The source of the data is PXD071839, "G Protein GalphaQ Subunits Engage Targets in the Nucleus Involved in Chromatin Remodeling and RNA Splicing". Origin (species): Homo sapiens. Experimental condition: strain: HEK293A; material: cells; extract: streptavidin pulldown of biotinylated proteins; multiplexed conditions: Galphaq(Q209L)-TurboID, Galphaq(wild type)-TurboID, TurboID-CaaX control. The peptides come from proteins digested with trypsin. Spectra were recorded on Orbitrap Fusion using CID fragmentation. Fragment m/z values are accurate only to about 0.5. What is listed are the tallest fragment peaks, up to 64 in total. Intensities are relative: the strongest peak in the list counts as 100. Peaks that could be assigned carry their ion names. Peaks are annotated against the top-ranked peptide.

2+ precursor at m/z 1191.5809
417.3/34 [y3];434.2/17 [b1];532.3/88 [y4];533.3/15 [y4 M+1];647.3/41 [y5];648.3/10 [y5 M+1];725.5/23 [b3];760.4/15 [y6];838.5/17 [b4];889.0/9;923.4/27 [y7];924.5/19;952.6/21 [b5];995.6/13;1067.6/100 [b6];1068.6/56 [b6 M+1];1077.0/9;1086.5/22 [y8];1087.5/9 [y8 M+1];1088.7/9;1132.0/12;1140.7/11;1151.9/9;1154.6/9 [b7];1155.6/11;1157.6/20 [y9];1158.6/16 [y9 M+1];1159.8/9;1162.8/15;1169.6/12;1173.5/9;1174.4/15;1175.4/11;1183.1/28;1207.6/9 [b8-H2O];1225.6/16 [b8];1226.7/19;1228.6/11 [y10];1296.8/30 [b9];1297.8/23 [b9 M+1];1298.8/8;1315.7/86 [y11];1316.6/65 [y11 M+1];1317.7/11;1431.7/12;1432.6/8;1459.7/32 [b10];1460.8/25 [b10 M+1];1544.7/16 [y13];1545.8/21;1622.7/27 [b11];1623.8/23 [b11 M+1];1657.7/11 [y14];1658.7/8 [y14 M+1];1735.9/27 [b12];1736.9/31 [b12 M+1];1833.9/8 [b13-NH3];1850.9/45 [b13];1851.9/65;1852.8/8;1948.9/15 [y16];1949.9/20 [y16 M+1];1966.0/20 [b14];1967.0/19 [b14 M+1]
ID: [TMTpro]-EYQLNDSAAYYLN[Deamidated]DLER - high
Modifications: a TMTpro tag on the N-terminus and deamidation on N13
Calculated mass: 2381.1348 Da
Precursor error: +5.2 ppm
Explained intensity: 76%
Bond coverage: 13 of 16
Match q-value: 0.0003
Protein's organism: Homo sapiens
Precursor neutral mass: 2381.147 Da